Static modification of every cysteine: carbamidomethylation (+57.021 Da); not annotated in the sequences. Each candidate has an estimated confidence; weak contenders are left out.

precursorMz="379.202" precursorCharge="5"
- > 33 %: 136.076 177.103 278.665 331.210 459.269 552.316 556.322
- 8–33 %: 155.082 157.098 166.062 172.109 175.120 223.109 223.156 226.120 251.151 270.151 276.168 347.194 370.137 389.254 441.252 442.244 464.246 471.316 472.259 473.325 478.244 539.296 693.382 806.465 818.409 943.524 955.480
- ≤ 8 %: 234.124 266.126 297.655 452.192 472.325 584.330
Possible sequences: {"MPGVGEHQIHIHPQAAR(me)": "speculative"}
Neutral mass: 1890.974 Da
Labelled peaks:
internal PG 155.08
internal GV 157.10
y1-NH3 172.11
internal IH-CO 223.16
internal PQ 226.12
internal IH 251.15
internal HQ 266.13
y5-NH3^2 270.15
y5^2 278.67
y3 331.21
y6^2 347.19
y11^3 441.25
y4-NH3 442.24
internal GEHQ 452.19
y4 459.27
y5-NH3 539.30
y5 556.32
y10-NH3^2 584.33
y6 693.38
y7 806.47
y8 943.52

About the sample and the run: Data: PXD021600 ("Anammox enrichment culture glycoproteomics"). Species in the dataset: Candidatus Kuenenia stuttgartensis and Candidatus Brocadia sapporoensis. The sample: material: enrichment culture biomass. Digestion enzyme: trypsin. Acquisition details: instrument Q Exactive, fragmentation HCD.